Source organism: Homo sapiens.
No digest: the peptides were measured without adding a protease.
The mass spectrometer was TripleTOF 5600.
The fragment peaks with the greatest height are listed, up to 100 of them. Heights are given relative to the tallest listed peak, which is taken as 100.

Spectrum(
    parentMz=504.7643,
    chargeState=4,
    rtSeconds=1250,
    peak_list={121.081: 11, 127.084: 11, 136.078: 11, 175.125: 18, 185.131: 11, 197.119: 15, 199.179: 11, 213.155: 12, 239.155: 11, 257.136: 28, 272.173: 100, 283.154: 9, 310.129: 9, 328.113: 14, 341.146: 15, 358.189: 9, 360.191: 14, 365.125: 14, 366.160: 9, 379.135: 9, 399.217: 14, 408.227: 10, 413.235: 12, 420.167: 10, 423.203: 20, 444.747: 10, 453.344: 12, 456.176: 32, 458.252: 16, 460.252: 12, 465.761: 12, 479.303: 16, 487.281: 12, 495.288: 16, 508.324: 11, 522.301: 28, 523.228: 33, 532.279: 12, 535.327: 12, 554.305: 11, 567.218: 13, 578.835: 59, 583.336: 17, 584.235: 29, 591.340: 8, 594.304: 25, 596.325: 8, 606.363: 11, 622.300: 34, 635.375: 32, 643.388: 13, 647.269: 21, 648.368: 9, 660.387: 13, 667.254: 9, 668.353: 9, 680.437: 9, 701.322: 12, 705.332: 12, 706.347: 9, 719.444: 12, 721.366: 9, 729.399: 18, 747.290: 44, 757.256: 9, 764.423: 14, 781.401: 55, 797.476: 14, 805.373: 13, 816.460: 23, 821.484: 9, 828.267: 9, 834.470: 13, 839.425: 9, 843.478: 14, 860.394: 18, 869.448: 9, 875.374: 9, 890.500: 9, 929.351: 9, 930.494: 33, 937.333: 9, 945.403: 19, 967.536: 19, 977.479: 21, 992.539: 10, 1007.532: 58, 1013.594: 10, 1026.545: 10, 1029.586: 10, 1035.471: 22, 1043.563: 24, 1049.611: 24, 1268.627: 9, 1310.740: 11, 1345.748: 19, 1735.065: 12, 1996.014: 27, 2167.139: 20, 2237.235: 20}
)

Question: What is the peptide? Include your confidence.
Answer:
* DPDQQYLILNTARKHFG | 98%

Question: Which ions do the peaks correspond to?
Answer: 136.078 immonium Y, 328.113 b3, 341.146 internal PDQ, 413.235 internal KHF, 456.176 b4, 465.761 y8²⁺, 522.301 y9²⁺, 567.218 b5-NH3, 578.835 y10²⁺, 584.235 b5, 635.375 y11²⁺, 747.290 b6, 816.460 y7, 860.394 b7, 930.494 y8, 1026.545 y9-NH3, 1043.563 y9

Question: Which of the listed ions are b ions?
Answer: b3, b4, b5, b6 and b7.

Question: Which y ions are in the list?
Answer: y7, y8, y9, y10 and y11.

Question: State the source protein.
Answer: Vacuolar protein sorting-associated protein 35 (VPS35, Q96QK1), residues 502 to 518.